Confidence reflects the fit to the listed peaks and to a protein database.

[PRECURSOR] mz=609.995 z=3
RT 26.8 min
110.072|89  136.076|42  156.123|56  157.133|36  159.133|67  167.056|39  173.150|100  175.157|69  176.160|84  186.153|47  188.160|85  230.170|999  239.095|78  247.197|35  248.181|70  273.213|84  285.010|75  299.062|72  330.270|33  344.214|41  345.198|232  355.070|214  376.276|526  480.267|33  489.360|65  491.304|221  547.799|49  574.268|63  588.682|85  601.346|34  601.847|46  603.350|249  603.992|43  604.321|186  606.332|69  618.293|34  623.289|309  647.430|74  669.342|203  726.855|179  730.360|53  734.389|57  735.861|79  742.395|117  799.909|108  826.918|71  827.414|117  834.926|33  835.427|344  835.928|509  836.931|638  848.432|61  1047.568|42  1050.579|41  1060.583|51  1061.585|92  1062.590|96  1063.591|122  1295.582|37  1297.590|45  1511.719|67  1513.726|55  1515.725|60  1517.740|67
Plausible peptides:
1) (+229.16)-DYDK(+229.16)NQDDK(+229.16) (0.99)
Modifications: a TMT 6/10/11-plex tag on the N-terminus, a TMT 6/10/11-plex tag on K4 and a TMT 6/10/11-plex tag on K9; Calculated monoisotopic mass: 1826.9619 Da; Bonds covered: 7 of 8; Protein: Reticulocalbin 3, EF-hand calcium binding domain (rcn3, A0A669B1W0); Residues: 151-159; Taxon: Oreochromis niloticus; Precursor neutral mass: 1826.963 Da
Identified fragments:
110.072|89(unassigned)  136.076|42(imm. Y)  156.123|56(unassigned)  157.133|36(unassigned)  159.133|67(unassigned)  167.056|39(unassigned)  173.150|100(unassigned)  175.157|69(unassigned)  176.160|84(unassigned)  186.153|47(unassigned)  188.160|85(unassigned)  230.170|999(intact tag)  239.095|78(unassigned)  247.197|35(unassigned)  248.181|70(unassigned)  273.213|84(unassigned)  285.010|75(unassigned)  299.062|72(unassigned)  330.270|33(unassigned)  344.214|41(unassigned)  345.198|232(b1)  355.070|214(unassigned)  376.276|526(y1)  480.267|33(a2)  489.360|65(unassigned)  491.304|221(y2)  547.799|49(b5(2+))  574.268|63(unassigned)  588.682|85(unassigned)  601.346|34(unassigned)  601.847|46(unassigned)  603.350|249(y6(2+))  603.992|43(precursor-H2O(3+))  604.321|186(precursor-NH3(3+))  606.332|69(y3)  618.293|34(unassigned)  623.289|309(b3)  647.430|74(unassigned)  669.342|203(b7(2+))  726.855|179(b8(2+))  730.360|53(unassigned)  734.389|57(y4)  735.861|79(unassigned)  742.395|117(y8(2+))  799.909|108(unassigned)  826.918|71(unassigned)  827.414|117(unassigned)  834.926|33(unassigned)  835.427|344(unassigned)  835.928|509(unassigned)  836.931|638(unassigned)  848.432|61(y5)  1047.568|42(unassigned)  1050.579|41(unassigned)  1060.583|51(unassigned)  1061.585|92(unassigned)  1062.590|96(unassigned)  1063.591|122(unassigned)  1295.582|37(unassigned)  1297.590|45(unassigned)  1511.719|67(unassigned)  1513.726|55(unassigned)  1515.725|60(unassigned)  1517.740|67(unassigned)

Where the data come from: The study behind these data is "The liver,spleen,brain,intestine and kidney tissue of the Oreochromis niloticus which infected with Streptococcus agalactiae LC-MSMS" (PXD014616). The sample derives from Oreochromis niloticus niloticus. Sample conditions: fraction: 5. Proteolytic enzyme: trypsin. How were the spectra acquired? On Q Exactive, using HCD.